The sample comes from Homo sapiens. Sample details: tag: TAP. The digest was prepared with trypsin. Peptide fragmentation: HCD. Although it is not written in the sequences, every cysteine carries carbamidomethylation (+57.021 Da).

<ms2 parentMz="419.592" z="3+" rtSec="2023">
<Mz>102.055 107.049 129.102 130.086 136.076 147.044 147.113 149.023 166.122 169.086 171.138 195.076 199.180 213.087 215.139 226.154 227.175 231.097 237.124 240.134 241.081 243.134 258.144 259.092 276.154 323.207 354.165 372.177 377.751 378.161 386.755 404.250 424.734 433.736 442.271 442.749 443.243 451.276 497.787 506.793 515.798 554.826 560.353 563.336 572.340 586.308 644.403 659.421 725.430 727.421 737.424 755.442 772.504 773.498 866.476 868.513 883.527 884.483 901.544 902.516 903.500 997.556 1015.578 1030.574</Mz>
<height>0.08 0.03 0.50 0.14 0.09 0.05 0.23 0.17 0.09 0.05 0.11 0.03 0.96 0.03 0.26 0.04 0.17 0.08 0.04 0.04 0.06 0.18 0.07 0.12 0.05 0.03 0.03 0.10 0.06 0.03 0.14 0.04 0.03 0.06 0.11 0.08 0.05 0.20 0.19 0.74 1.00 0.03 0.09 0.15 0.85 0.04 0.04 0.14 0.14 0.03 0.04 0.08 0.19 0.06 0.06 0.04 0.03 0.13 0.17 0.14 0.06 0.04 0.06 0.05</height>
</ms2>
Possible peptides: {"LLEELVRKEK": 0.99}
Elemental formula: C56H101N15O17; Cleavages seen: 9 of 9; Protein match: Mitogen-activated protein kinase kinase kinase 5 (MAP3K5, Q99683); Taxon: Homo sapiens; Residues whose order the peaks leave open: none
Ions assigned:
102.06 → E immonium
129.10 → y1-H2O
130.09 → y1-NH3
147.11 → y1
199.18 → a2
215.14 → int. LE-CO
227.18 → b2
231.10 → int. EE-CO
241.08 → int. EE-H2O
243.13 → int. LE
258.14 → y2-H2O
259.09 → int. EE
276.15 → y2
354.17 → int. LEE-H2O
372.18 → int. LEE
377.75 → y6-H2O++
386.76 → y6++
404.25 → y3
442.27 → y7-H2O++
451.28 → y7++
506.79 → y8-H2O++
515.80 → y8++
560.35 → y4
563.34 → y9-H2O++
572.34 → y9++
659.42 → y5
772.50 → y6
883.53 → y7-H2O
901.54 → y7